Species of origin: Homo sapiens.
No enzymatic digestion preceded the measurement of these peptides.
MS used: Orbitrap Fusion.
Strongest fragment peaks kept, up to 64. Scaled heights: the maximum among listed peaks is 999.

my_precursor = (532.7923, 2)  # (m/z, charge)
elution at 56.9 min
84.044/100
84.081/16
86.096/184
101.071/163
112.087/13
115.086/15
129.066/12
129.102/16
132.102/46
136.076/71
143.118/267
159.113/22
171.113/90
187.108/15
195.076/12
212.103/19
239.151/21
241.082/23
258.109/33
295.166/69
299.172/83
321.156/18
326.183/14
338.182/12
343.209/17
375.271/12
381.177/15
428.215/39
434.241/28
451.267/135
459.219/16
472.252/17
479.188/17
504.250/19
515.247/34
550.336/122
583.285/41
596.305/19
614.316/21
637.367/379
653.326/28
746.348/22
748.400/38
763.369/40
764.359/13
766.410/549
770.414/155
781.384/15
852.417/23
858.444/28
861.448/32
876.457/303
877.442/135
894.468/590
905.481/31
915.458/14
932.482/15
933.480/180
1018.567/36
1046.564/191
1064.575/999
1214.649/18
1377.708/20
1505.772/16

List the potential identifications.
GLQESVRYI
ID confidence: high, 99%

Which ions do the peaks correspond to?
132.102  y1
295.166  y2
451.267  y3
550.336  y4
637.367  y5
766.410  y6
894.468  y7
171.113  b2
299.172  b3
428.215  b4
515.247  b5
614.316  b6
770.414  b7
933.480  b8
434.241  y3-NH3
748.400  y6-H2O
876.457  y7-H2O
877.442  y7-NH3
596.305  b6-H2O
143.118  a2
905.481  a8
1064.575  prec
159.113  internal SV-CO
187.108  internal SV
258.109  internal QE
343.209  internal SVR
472.252  internal ESVR
84.044  imm E-H2O
86.096  imm L/I
101.071  imm Q
112.087  imm R-NH3
136.076  imm Y